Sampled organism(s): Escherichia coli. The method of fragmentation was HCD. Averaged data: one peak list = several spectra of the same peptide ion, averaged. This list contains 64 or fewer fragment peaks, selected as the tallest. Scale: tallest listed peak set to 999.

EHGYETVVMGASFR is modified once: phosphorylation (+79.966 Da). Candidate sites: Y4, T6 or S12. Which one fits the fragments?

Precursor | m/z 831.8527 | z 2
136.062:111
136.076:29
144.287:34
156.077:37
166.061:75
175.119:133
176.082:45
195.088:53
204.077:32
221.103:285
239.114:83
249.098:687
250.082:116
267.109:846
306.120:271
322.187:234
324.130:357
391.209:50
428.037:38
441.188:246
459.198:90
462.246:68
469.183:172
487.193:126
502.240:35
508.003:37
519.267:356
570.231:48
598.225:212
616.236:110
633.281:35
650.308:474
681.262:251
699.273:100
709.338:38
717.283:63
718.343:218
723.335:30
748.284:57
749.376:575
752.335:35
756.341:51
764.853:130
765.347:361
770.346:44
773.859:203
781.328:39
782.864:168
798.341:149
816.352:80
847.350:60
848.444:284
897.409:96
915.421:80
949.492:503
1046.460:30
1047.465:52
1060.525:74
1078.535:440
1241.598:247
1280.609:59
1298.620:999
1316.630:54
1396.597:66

The position is S12, as in EHGYETVVMGAS(+79.97)FR. S12 fits b6 at 717.283, b7 at 816.352 and b8 at 915.421; the alternative, T6, fails to. Supporting ion data: b4 at 487.193, b5 at 616.236 and b8 at 915.421. Fit: S12, not Y4.

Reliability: 99%
Fragment assignments: 1298.620 y12-H3PO4 | 267.109 b2 | 249.098 b2-H2O | 749.376 y7-H3PO4 | 949.492 y9-H3PO4 | 650.308 y6-H3PO4 | 1078.535 y10-H3PO4 | 324.130 b3 | 519.267 y5-H3PO4 | 848.444 y8-H3PO4 | 306.120 b3-H2O | 1241.598 y11-H3PO4 | 322.187 y2 | 718.343 y13-H3PO4(2+) | 598.225 b5-H2O | 469.183 b4-H2O | 782.864 prec-H3PO4(2+) | 798.341 b7-H2O | 175.119 y1 | 487.193 b4 | 616.236 b5 | 699.273 b6-H2O | 897.409 b8-H2O | 459.198 a4 | 239.114 a2 | 915.421 b8 | 816.352 b7 | 462.246 y4-H3PO4 | 1396.597 y12 | 717.283 b6 | 847.350 y7 | 748.284 y6 | 195.088 HG internal | 1047.465 y9 | 391.209 y3-H3PO4 | 1046.460 b9 | 136.076 imm Y